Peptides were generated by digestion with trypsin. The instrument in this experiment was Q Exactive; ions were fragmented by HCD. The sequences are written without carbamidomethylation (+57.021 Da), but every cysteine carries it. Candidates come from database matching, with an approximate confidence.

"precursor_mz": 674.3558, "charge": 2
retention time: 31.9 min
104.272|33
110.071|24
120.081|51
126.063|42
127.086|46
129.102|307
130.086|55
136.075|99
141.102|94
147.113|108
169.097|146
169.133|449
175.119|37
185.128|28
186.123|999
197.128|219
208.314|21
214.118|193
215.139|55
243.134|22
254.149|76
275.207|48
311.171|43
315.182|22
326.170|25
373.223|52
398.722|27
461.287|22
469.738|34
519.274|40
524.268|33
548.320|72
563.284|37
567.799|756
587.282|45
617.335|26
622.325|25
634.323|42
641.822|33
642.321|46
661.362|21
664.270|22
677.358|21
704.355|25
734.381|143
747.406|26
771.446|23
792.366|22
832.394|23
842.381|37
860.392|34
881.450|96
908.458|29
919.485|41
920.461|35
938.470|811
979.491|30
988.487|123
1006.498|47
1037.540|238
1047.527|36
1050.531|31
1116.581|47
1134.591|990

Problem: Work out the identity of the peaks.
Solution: y1 +K 147.113, y2 +K 275.207, y3 +W 461.287, y4 +S 548.320, y5 +E 677.358, y6 +G 734.381, y7 +F 881.450, y8 +G 938.470, y8++ 469.738, y9 +V 1037.540, y9++ 519.274, y10 +P 1134.591, y10++ 567.799, y11++ +V 617.335, b2 +NV 214.118, b3 +P 311.171, y1-H2O 129.102, y1-NH3 130.086, y8-H2O 920.461, y10-H2O 1116.581, a2 186.123, VP-CO internal 169.133, VP internal 197.128, PVG internal 254.149, WK internal 315.182, PVGFGE internal 587.282, immonium F 120.081

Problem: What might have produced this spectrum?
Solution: NVPVGFGESWKK
Probability: 99%

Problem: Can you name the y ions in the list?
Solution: y1, y2, y3, y4, y5, y6, y7, y8, y9, y10 and y11.

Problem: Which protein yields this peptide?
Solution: Uracil-DNA glycosylase (UNG, P13051), residues 89 to 100.